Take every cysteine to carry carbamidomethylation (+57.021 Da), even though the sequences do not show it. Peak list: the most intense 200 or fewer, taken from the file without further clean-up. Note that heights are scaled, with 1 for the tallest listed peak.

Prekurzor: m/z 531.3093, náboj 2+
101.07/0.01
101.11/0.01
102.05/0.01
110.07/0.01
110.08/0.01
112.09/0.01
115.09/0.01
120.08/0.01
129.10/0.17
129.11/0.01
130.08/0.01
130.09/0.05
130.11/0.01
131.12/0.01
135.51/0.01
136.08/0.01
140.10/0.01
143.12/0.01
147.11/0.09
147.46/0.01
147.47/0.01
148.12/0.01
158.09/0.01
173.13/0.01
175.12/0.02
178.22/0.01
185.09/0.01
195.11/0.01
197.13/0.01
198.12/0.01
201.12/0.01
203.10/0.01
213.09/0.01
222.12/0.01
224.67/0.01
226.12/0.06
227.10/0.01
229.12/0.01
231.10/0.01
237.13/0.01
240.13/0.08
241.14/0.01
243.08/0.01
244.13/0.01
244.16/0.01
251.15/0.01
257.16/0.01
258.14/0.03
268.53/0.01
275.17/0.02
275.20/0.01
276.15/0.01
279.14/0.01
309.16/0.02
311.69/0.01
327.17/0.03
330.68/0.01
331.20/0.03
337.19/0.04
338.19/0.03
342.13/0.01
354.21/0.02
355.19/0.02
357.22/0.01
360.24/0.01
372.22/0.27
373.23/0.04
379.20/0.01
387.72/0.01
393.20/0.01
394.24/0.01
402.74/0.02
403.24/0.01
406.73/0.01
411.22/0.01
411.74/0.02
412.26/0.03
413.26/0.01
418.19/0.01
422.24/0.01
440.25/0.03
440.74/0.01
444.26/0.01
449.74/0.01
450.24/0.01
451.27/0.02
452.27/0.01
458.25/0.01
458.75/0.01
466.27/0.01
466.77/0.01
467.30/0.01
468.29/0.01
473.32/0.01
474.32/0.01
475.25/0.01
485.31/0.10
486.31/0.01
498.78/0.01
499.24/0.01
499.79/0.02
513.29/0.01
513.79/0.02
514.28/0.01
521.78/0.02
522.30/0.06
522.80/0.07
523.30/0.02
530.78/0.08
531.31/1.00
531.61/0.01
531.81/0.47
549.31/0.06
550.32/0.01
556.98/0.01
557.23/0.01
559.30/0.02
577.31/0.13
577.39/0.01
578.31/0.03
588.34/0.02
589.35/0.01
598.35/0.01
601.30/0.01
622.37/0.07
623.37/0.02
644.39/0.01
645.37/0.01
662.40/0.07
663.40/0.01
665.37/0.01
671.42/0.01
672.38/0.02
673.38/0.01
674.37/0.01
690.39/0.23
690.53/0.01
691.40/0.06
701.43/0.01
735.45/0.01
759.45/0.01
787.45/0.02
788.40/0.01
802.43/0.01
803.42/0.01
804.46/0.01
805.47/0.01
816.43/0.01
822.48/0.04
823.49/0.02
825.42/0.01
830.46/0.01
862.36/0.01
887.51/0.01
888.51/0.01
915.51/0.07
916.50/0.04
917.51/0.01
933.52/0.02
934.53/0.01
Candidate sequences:
- (-17.03)-QKSLHLPQK (confidence 99%)
Modified residues: cyclisation to pyroglutamate on the N-terminus
Theoretical neutral mass: 1060.6029 Da
Precursor mass error: +1.1 ppm
Bond coverage: 7 of 8
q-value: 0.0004
Order not fixed by the main ion series: Q1-K2
Fragment annotation: 531.31 -> prec++, 531.81 -> prec++ isotope, 372.22 -> y3, 690.39 -> b6, 129.10 -> y1-H2O, 577.31 -> b5, 485.31 -> y4, 147.11 -> y1, 240.13 -> b2, 915.51 -> b8, 522.80 -> prec-H2O++ isotope, 662.40 -> a6, 622.37 -> y5, 691.40 -> b6 isotope, 522.30 -> prec-H2O++, 226.12 -> internal-PQ, 549.31 -> a5, 130.09 -> y1-NH3, 916.50 -> b8 isotope, 337.19 -> b6-NH3++, 822.48 -> y7, 373.23 -> y3 isotope, 258.14 -> y2-NH3, 440.25 -> b4, 327.17 -> b3, 338.19 -> internal-SLH, 412.26 -> a4, 578.31 -> b5 isotope, 523.30 -> prec-H2O++ 2nd isotope, 402.74 -> y7-H2O++, 275.17 -> y2, 451.27 -> internal-SLHL, 672.38 -> b6-H2O, 787.45 -> b7, 411.74 -> y7++, 823.49 -> y7 isotope, 309.16 -> b3-H2O, 355.19 -> y3-NH3, 623.37 -> y5 isotope, 354.21 -> y3-H2O, 559.30 -> b5-H2O, 222.12 -> b2-H2O, 663.40 -> a6 isotope, 110.07 -> H immonium, 486.31 -> y4 isotope, 257.16 -> y2-H2O, 251.15 -> internal-LH, 887.51 -> a8, 458.25 -> b8++, 735.45 -> y6, 888.51 -> a8 isotope, 673.38 -> b6-H2O isotope, 804.46 -> y7-H2O, 422.24 -> b4-H2O, 449.74 -> b8-NH3++, 101.07 -> Q immonium, 311.69 -> y5++, 467.30 -> y4-H2O, 550.32 -> a5 isotope, 201.12 -> internal-SL, 452.27 -> internal-SLHL isotope, 917.51 -> b8 2nd isotope, 403.24 -> y7-H2O++ isotope, 198.12 -> internal-PQ-CO, 450.24 -> b8-NH3++ isotope, 101.11 -> K immonium, 241.14 -> b2 isotope, 173.13 -> internal-SL-CO, 468.29 -> y4-NH3, 458.75 -> b8++ isotope, 413.26 -> a4 isotope, 805.47 -> y7-H2O isotope, 759.45 -> a7, 148.12 -> y1 isotope

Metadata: Conditions of this sample: run type: standard; material: synthetic tryptic peptide pool. MS/MS on Orbitrap Fusion ETD, fragmentation by HCD. Source: synthetic peptides.